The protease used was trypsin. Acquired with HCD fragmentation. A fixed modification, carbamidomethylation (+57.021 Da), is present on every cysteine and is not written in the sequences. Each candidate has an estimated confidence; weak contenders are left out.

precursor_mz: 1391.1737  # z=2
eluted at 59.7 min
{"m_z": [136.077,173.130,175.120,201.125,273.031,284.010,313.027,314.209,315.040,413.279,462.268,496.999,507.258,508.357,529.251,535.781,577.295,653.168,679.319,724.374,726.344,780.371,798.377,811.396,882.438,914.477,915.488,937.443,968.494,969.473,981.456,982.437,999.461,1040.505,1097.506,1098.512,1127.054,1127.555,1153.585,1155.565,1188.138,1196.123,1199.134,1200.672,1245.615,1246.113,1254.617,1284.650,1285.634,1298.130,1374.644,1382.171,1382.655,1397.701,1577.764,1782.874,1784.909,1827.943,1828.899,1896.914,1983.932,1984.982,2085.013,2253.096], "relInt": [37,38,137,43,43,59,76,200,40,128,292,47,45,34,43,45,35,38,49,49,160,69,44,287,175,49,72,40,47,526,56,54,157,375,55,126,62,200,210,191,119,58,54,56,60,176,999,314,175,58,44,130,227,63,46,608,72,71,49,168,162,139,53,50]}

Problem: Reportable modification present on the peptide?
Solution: No, none to report.

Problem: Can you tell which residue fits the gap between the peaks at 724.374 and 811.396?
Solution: A difference of 87.022 is observed; it matches serine (S), residue mass 87.032.

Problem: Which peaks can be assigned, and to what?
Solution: 173.13 -> internal SI-CO | 175.12 -> y1 | 201.13 -> internal SI | 462.27 -> y4 | 529.25 -> b5 | 577.30 -> y5 | 679.32 -> b7-H2O | 724.37 -> y6 | 780.37 -> b8-H2O | 798.38 -> b8 | 811.40 -> y7 | 882.44 -> y8 | 969.47 -> y9 | 981.46 -> b10-H2O | 982.44 -> b10-NH3 | 999.46 -> b10 | 1040.51 -> y10 | 1127.05 -> y22^2 | 1153.59 -> y11 | 1155.57 -> y23^2 | 1245.62 -> y25-H2O^2 | 1246.11 -> y25-NH3^2 | 1254.62 -> y25^2 | 1284.65 -> y12 | 1298.13 -> y26^2 | 1382.17 -> p-H2O^2 | 1382.66 -> p-NH3^2 | 1397.70 -> y13 | 1782.87 -> y17 | 1896.91 -> y18 | 1983.93 -> y19 | 2085.01 -> y20 | 2253.10 -> y22

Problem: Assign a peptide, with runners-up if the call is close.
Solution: WSPTGPATSNPNSSIMLASASFDSTVR
Confidence: near certain

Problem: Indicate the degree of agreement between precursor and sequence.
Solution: We calculate m/z 1391.1611, so the error is +9.1 ppm.

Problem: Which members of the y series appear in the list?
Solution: y1, y4, y5, y6, y7, y8, y9, y10, y11, y12, y13, y17, y18, y19, y20, y22, y23, y25 and y26.

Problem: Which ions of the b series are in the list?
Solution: b5, b8 and b10.

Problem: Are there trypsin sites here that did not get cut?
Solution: Missed cleavages: none.